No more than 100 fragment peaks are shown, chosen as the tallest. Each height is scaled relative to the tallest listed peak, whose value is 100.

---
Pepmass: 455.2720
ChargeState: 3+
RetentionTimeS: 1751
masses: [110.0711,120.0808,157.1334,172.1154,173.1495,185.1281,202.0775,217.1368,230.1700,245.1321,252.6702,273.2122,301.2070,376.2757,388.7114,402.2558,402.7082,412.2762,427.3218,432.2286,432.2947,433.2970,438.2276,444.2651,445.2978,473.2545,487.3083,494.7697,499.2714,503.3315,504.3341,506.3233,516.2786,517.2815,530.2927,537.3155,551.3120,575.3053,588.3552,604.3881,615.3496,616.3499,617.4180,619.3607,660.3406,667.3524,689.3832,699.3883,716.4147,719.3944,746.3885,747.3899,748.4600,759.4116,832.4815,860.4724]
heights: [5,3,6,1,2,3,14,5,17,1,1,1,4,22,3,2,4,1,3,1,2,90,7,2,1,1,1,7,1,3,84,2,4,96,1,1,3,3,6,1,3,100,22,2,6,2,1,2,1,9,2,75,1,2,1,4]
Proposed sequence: [+229.1629]-ATDVMLAGK[+229.1629]
Match confidence: very strong
Molecular formula: C54[13C]8H108N12[15N]2O17S; Calculated monoisotopic mass: 1362.7947 Da; Precursor error: -0.4 ppm; Cleavages seen: 8 of 8; Neutral mass: 1362.794 Da; Order not fixed by the main ion series: none
Ions assigned: 616.3499: b4+, 517.2815: b3+, 433.2970: y2+, 504.3341: y3+, 747.3899: b5+, 617.4180: y4+, 376.2757: y1+, 230.1700: intact tag, 719.3944: a5+, 588.3552: a4+, 157.1334: LA-CO internal, 217.1368: ML-CO internal, 301.2070: b1+, 860.4724: b6+, 185.1281: LA internal, 402.2558: b2+, 273.2122: a1+, 748.4600: y5+, 252.6702: y3++, 499.2714: b3-H2O+, 832.4815: a6+, 245.1321: ML internal, 487.3083: y3-NH3+

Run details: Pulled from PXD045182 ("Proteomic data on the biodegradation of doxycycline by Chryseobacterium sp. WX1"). In terms of species, the sample is from Chryseobacterium sp. P567. Sample conditions: strain: WX1; material: cells; time: 24 h; medium: doxycycline degradation medium. Proteolytic enzyme: trypsin. Tandem mass spectra were obtained on Orbitrap Exploris 480 by means of HCD fragmentation.